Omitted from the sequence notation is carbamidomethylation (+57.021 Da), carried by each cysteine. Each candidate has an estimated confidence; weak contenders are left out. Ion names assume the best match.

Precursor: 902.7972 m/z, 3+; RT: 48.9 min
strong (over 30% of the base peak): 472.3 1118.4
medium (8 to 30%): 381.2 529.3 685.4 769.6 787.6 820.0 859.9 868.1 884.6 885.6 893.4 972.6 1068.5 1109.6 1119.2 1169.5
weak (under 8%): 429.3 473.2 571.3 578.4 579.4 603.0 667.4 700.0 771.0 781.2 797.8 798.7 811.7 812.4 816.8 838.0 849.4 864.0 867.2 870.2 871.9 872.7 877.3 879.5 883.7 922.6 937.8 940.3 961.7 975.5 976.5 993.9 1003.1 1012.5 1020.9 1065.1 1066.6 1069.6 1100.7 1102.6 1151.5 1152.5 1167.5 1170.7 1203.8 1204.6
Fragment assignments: nothing assigned
Peptide call: unassigned

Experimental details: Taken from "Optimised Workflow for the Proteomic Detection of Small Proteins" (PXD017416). Origin (species): Bacillus subtilis subsp. subtilis str. 168. Recorded for this sample: strain: 168 trp+; material: cells (intracellular proteins); extract: Lys-C digest; method: LTQ Orbitrap Elite, CID. The experiment used CID for fragmentation. MS2 resolution: low (0.5 m/z tolerance).